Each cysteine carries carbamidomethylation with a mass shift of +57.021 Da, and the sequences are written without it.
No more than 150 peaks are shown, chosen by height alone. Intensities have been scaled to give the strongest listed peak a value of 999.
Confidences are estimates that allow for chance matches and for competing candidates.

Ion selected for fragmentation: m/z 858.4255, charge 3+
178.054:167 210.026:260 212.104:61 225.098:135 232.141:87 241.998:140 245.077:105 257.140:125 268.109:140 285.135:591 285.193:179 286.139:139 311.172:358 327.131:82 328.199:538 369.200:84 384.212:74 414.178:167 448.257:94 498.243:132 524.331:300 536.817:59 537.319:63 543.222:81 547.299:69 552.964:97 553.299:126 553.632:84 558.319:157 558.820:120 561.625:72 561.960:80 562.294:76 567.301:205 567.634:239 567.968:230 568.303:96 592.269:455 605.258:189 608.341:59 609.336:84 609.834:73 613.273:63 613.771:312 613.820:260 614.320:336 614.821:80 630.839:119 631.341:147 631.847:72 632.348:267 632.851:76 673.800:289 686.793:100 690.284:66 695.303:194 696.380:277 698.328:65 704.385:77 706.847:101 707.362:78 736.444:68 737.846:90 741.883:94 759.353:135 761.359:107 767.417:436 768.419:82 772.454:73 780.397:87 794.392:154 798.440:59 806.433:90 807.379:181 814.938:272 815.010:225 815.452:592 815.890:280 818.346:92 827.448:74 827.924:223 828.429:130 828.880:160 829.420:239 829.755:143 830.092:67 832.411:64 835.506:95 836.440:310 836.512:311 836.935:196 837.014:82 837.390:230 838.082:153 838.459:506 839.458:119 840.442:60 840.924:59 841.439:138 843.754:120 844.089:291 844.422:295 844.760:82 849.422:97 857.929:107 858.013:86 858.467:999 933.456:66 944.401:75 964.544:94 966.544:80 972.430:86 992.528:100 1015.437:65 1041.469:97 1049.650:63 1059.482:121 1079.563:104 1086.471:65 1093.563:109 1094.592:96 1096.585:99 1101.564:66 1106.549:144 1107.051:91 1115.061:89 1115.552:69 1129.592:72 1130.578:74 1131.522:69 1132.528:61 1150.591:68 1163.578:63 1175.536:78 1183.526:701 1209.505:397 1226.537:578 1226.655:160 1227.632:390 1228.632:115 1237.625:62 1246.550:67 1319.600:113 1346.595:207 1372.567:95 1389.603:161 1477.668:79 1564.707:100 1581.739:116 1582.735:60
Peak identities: b3-H2O+ 327.131, y7++ 384.212, y4+ 524.331, b5+ 605.258, b12-NH3++ 695.303, y6+ 696.380, b6+ 761.359, y7+ 767.417, y7+ 13C 768.419, y8+ 838.459, y8+ 13C 839.458, y16-H2O++ 849.422, y9-NH3+ 992.528, b9-H2O+ 1041.469, b9+ 1059.482, y10-NH3+ 1079.563, y10+ 1096.585, y20-NH3++ 1106.549, y20-NH3++ 13C 1107.051, y20++ 1115.061, y20++ 13C 1115.552, y11-NH3+ 1150.591, y21-NH3++ 1163.578, y12-NH3+ 1237.625, b11+ 1319.600, b12-NH3+ 1389.603, b13+ 1477.668, b14+ 1564.707
Call: ETNPYRPNSPYSASK[Carbamyl]AAGDHLVR
Confidence: 90%
PTMs: carbamylation on K15 | Intensity explained: 17% | Backbone bonds with an ion: 11 of 22 | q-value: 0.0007 | From protein: dTDP-glucose 4,6-dehydratase (rmlB, A0A0S4L0D3) | Residues: 180-202 | Observed mass: 2572.255 Da

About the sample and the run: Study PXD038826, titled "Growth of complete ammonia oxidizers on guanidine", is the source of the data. Species: Candidatus Nitrospira inopinata. Enzyme used for proteolysis: trypsin. The instrument in this experiment was Q Exactive HF; ions were fragmented by HCD.